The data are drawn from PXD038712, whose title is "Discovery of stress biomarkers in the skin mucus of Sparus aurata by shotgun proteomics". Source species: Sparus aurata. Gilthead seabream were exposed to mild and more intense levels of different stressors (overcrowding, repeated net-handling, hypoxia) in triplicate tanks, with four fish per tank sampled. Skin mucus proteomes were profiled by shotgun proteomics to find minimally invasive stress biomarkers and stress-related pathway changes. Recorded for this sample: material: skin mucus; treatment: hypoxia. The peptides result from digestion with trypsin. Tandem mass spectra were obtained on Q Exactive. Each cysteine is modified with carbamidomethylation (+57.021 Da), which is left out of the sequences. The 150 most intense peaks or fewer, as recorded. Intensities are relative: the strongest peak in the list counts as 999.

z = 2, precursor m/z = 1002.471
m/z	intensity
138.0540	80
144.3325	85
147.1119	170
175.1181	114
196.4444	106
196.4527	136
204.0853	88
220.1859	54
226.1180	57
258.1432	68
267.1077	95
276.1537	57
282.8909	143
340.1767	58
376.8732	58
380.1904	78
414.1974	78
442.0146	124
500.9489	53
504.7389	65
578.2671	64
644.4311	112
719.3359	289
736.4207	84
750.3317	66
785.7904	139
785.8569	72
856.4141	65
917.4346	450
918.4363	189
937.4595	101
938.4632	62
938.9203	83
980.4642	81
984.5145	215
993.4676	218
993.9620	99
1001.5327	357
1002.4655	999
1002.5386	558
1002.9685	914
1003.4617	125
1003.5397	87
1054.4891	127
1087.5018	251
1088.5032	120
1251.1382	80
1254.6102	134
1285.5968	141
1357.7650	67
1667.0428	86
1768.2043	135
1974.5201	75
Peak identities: 147.11: y1 +K, 276.15: y2 +E, 719.34: y6, 917.43: y8 +PT, 1054.49: y9 +H, 1254.61: y11 +LS, 750.33: b6, 1087.50: b9 +LSH, 1285.60: b11 +PT, 258.14: y2-H2O, 993.47: precursor-H2O(2+), 1002.47: precursor(2+), 414.20: TPSQ internal, 918.44: y8 13C, 993.96: precursor-H2O(2+) 13C, 1002.97: precursor(2+) 13C, 1003.46: precursor(2+) 13C2, 1088.50: b9 13C
Putative IDs:
1. KTEEFDLSHPTPSQMEK (high, 90%)
Mods: none | Monoisotopic mass: 2002.9306 Da | Matched intensity: 53% | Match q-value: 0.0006 | Protein: Tripeptidyl-peptidase 2 (TPP2, A0A671TKE1) | Protein positions: 152-168 | Protein's organism: Sparus aurata | Neutral mass: 2002.927 Da | Order taken from the database: K1-D6, L7-S8, P10-T11, P12-M15